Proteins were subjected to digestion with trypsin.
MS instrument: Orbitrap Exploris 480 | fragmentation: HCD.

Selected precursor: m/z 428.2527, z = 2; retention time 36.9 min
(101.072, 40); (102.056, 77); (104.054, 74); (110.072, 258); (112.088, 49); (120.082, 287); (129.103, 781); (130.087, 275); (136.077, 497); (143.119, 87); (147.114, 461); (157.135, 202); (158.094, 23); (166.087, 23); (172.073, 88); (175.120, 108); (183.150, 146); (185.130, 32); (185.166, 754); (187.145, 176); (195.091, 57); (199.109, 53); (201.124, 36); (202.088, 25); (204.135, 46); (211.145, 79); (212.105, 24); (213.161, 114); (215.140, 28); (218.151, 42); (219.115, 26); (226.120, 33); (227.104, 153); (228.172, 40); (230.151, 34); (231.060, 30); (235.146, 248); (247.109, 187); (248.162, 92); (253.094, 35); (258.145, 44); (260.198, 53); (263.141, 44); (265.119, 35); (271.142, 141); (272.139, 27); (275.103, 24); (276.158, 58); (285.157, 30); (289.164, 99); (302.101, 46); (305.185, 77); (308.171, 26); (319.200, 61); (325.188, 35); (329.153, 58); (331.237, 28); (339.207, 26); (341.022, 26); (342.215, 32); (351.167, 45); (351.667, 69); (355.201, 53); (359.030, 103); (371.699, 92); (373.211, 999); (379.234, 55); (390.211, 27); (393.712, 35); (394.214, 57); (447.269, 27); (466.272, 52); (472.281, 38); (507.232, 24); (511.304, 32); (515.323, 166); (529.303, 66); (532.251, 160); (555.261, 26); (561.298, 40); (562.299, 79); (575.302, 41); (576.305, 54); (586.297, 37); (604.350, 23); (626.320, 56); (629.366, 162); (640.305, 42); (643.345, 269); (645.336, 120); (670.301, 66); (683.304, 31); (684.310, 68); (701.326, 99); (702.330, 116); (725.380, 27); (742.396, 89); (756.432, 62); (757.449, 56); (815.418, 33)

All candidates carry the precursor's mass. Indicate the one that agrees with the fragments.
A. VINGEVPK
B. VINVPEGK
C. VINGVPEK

C - VINGVPEK. Compare the matched b and y ions: 6 for A, 6 for B and 8 for C.

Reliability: firm
Peak assignments: 147.114: y1, 276.158: y2, 373.211: y3, 472.281: y4, 529.303: y5, 643.345: y6, 756.432: y7, 213.161: b2, 129.103: y1-H2O, 130.087: y1-NH3, 258.145: y2-H2O, 355.201: y3-H2O, 626.320: y6-NH3, 466.272: b5-NH3, 185.166: a2, 271.142: int(NGV), 285.157: int(ING), 102.056: E immonium